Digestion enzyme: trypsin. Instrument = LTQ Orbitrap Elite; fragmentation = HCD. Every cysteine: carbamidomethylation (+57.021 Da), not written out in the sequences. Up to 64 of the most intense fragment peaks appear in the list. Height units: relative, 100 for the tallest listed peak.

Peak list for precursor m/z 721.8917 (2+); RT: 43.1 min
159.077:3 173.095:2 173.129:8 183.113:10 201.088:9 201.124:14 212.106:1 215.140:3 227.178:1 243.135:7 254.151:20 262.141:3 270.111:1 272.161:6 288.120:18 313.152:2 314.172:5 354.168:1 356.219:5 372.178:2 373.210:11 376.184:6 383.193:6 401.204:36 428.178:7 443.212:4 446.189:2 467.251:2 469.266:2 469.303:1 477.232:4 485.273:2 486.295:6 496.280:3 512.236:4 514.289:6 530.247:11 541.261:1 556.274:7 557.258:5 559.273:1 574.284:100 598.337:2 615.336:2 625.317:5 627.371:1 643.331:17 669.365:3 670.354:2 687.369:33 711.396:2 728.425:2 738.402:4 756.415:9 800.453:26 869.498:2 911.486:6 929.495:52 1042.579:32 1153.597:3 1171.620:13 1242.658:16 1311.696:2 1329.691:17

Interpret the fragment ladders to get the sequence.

With m/z 721.8917 and charge 2+, the precursor has a neutral mass of 1441.769 Da.

The y series goes from the C-terminus, and its starting value is water plus a proton (19.018):
y2 262.141: +243.123 = a mass that would fit D + K, or R + S
y3 376.184: +114.043 = N
y4 477.232: +101.048 = T
y5 574.284: +97.052 = P
y6 687.369: +113.085 = L/I
y7 800.453: +113.084 = L/I
y8 929.495: +129.042 = E
y9 1042.579: +113.084 = L/I
y10 1171.620: +129.041 = E
y11 1242.658: +71.038 = A
y12 1329.691: +87.033 = S
What is left from the last y ion to MH+: 113.09 = L/I

b ions: N-terminus first, starting mass one proton (1.007):
b2 201.124: +200.117 = a mass that would fit L/I + S, or T + V
b3 272.161: +71.037 = A
b4 401.204: +129.043 = E
b5 514.289: +113.085 = L/I
b6 643.331: +129.042 = E
b7 756.415: +113.084 = L/I
b8 869.498: +113.083 = L/I

Partial sequence: LSAELELLPTN[243.123 Da]. L stands for leucine or isoleucine, which have the same mass.

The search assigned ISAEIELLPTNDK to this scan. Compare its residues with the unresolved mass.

Gap 243.123 -> DK (243.122)
Calculated mass 1441.766 Da; observed 1441.769 Da.

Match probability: 0.99
Peak labels: 159.077 SA internal | 173.129 a2 | 183.113 b2-H2O | 201.088 AE internal | 201.124 b2 | 215.140 EI-CO internal | 227.178 LL internal | 243.135 EI internal | 254.151 b3-H2O | 262.141 y2 | 270.111 SAE-H2O internal | 272.161 b3 | 288.120 SAE internal | 313.152 PTN internal | 314.172 AEI internal | 354.168 EIE-H2O internal | 356.219 IEL internal | 372.178 EIE internal | 373.210 a4 | 376.184 y3 | 383.193 b4-H2O | 401.204 b4 | 428.178 PTND internal | 443.212 AEIE internal | 469.303 IELL internal | 477.232 y4 | 486.295 a5 | 496.280 b5-H2O | 514.289 b5 | 556.274 y5-H2O | 557.258 y5-NH3 | 574.284 y5 | 615.336 a6 | 625.317 b6-H2O | 643.331 b6 | 687.369 y6 | 728.425 a7 | 738.402 b7-H2O | 756.415 b7 | 800.453 y7 | 869.498 b8 | 911.486 y8-H2O | 929.495 y8 | 1042.579 y9 | 1171.620 y10 | 1242.658 y11 | 1329.691 y12